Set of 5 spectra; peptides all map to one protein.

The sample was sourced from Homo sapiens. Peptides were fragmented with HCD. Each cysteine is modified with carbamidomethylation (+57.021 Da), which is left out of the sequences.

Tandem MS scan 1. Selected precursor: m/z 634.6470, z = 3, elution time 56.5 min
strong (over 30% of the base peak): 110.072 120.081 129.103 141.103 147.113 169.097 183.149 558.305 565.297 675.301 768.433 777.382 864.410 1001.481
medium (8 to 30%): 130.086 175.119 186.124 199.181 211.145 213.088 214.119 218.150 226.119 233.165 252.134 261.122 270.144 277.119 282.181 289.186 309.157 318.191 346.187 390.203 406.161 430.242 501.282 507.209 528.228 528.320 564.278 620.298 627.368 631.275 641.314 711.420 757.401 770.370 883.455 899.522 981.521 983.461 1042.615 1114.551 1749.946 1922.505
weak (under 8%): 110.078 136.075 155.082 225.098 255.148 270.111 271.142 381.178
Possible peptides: {"PATEEFIIHSPDFEAAK": "99%"}
Explained peaks: 110.07 (imm H); 120.08 (imm F); 129.10 (y1-H2O); 130.09 (y1-NH3); 141.10 (a2); 147.11 (y1); 169.10 (b2); 213.09 (int(PD)); 218.15 (y2); 225.10 (int(HS)); 252.13 (b3-H2O); 270.14 (b3); 277.12 (int(EF)); 289.19 (y3); 381.18 (b4-H2O); 390.20 (int(EFI)); 406.16 (int(EEF)); 507.21 (int(TEEF)); 528.23 (b5); 565.30 (y5); 631.28 (int(PDFEAA)); 675.30 (b6); 770.37 (b7-H2O); 777.38 (y7); 864.41 (y8); 883.46 (b8-H2O); 983.46 (y9-H2O); 1001.48 (y9); 1114.55 (y10)

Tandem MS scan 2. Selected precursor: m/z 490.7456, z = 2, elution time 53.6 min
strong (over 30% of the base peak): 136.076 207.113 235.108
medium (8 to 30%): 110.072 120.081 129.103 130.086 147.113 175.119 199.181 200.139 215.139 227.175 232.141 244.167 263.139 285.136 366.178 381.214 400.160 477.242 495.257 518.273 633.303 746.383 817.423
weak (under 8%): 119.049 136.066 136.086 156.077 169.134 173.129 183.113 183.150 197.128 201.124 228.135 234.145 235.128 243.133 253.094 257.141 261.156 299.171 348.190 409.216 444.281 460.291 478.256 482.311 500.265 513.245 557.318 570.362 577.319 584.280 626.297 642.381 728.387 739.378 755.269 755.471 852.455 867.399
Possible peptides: {"YALDHFSK": "99%"}
Explained peaks: 110.07 (imm H); 120.08 (imm F); 129.10 (y1-H2O); 130.09 (y1-NH3); 136.08 (imm Y); 147.11 (y1); 207.11 (a2); 234.15 (y2); 235.11 (b2); 253.09 (int(DH)); 257.14 (int(HF-CO)); 285.14 (int(HF)); 348.19 (b3); 366.18 (int(LDH)); 381.21 (y3); 400.16 (int(DHF)); 409.22 (y7²⁺); 500.27 (y4-H2O); 513.25 (int(LDHF)); 518.27 (y4); 633.30 (y5); 746.38 (y6); 817.42 (y7)

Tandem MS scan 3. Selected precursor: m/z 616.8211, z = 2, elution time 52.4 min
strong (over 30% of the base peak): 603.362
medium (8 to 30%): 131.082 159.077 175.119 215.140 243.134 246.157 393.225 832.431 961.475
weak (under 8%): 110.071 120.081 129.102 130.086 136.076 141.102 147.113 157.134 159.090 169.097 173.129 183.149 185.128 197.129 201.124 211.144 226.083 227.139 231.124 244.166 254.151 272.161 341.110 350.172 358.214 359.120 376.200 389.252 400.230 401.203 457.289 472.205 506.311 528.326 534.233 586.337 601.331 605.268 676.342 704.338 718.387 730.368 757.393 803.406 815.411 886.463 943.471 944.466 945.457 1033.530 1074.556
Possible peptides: {"SALENDPLFAR": "90%"}
Explained peaks: 120.08 (imm F); 131.08 (a2); 157.13 (int(AL-CO)); 159.08 (b2); 175.12 (y1); 183.15 (int(PL-CO)); 185.13 (int(AL)); 211.14 (int(PL)); 215.14 (int(LE-CO)); 243.13 (int(LE)); 244.17 (a3); 246.16 (y2); 254.15 (b3-H2O); 272.16 (b3); 341.11 (int(END-H2O)); 358.21 (int(PLF)); 359.12 (int(END)); 376.20 (y3-NH3); 393.23 (y3); 401.20 (b4); 472.21 (int(LEND)); 506.31 (y4); 586.34 (y5-NH3); 603.36 (y5); 718.39 (y6); 815.41 (y7-NH3); 832.43 (y7); 943.47 (y8-H2O); 944.47 (y8-H2O M+1); 961.48 (y8); 1074.56 (y9)

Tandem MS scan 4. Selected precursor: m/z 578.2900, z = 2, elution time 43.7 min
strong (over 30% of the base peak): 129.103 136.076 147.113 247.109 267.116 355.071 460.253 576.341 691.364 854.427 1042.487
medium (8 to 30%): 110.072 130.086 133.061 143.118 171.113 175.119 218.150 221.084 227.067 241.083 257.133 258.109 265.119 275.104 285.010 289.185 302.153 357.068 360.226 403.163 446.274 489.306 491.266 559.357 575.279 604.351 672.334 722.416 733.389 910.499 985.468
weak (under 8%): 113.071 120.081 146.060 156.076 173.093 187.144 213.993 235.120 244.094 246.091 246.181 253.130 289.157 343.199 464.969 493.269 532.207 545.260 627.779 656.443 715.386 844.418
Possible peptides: {"LGMYDSSLAAK": "99%"}
Explained peaks: 129.10 (y1-H2O); 130.09 (y1-NH3); 136.08 (imm Y); 143.12 (a2); 147.11 (y1); 171.11 (b2); 218.15 (y2); 289.19 (y3); 302.15 (b3); 343.20 (int(SLAA)); 489.31 (y5); 576.34 (y6); 691.36 (y7); 854.43 (y8); 985.47 (y9); 1042.49 (y10)

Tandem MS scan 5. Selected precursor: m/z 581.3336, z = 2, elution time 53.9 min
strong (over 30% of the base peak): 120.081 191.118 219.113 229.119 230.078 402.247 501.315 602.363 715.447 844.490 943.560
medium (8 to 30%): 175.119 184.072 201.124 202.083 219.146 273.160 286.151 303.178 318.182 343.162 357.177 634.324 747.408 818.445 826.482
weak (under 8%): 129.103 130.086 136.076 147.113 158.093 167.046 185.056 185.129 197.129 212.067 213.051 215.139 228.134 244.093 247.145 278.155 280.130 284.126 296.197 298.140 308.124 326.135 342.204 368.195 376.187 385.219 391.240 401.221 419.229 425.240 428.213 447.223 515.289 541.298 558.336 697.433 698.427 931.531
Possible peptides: {"AFVELTVVQR": "99%"}
Explained peaks: 120.08 (imm F); 158.09 (y1-NH3); 175.12 (y1); 191.12 (a2); 197.13 (int(LT-H2O)); 201.12 (int(TV)); 215.14 (int(LT)); 219.11 (b2); 228.13 (int(VQ)); 229.12 (int(VE)); 247.15 (int(FV)); 286.15 (y2-NH3); 303.18 (y2); 318.18 (b3); 342.20 (int(VEL)); 376.19 (int(FVE)); 385.22 (y3-NH3); 402.25 (y3); 419.23 (a4); 447.22 (b4); 501.32 (y4); 602.36 (y5); 697.43 (y6-H2O); 698.43 (y6-NH3); 715.45 (y6); 826.48 (y7-H2O); 844.49 (y7); 943.56 (y8)

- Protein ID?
  Peroxisomal acyl-coenzyme A oxidase 3 (ACOX3, O15254).

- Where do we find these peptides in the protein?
  SALENDPLFAR (53-63), LGMYDSSLAAK (110-120), PATEEFIIHSPDFEAAK (178-194), YALDHFSK (364-371), AFVELTVVQR (561-570).

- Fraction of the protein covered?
  57 of its 700 residues (8%).